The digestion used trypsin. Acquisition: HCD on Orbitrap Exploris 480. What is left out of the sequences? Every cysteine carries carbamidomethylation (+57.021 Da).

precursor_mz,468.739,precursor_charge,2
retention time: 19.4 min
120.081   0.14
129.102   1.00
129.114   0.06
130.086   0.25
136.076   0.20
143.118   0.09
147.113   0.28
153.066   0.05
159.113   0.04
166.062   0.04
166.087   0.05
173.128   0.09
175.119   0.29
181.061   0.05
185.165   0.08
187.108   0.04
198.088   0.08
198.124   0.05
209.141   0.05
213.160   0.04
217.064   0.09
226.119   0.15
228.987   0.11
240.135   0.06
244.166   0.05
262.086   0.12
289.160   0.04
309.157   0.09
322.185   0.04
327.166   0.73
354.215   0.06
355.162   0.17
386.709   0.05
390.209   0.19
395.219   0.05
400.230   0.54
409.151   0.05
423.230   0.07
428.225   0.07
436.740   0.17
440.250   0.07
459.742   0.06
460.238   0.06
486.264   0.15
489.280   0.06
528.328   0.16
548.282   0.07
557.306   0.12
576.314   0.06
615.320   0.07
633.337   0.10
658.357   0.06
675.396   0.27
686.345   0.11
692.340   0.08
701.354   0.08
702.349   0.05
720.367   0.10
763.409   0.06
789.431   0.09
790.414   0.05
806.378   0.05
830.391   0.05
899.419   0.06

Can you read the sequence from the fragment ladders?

The precursor at m/z 468.739 with charge 2+ has a neutral mass of 935.463 Da.

With water plus a proton (19.018) as the starting point, the y ladder from the C-terminus reads:
y1 175.119: +156.101 = R
y3 400.230: +225.111 = tentatively P + Q, order unknown
y4 528.328: +128.098 = K
y5 675.396: +147.068 = F
y6 789.431: +114.035 = N
From the last y ion to the intact peptide (MH+): 147.04 = M(+15.99)

b series (read from the N-terminus; start 1.007, a proton):
b2 262.086: +261.079 = tentatively C(+57.02) + T, or M(+15.99) + N, order unknown
b3 409.151: +147.065 = F

That gives M(+15.99)NFK[225.111]R; these steps do not settle the rest.

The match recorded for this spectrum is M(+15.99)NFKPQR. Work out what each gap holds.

Gap 225.111 -> PQ (225.111)
Whole peptide: calculated 935.465 Da, measured 935.463.

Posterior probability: 98%
Annotated peaks:
400.230  y3
175.119  y1
675.396  y5
436.740  parent-CH4SO^2+
528.328  y4
120.081  imm. F
262.086  b2
789.431  y6
198.088  b2-CH4SO
658.357  y5-NH3
354.215  int. KPQ
459.742  parent-H2O^2+
129.114  imm. R
395.219  y6^2+
409.151  b3
386.709  y6-NH3^2+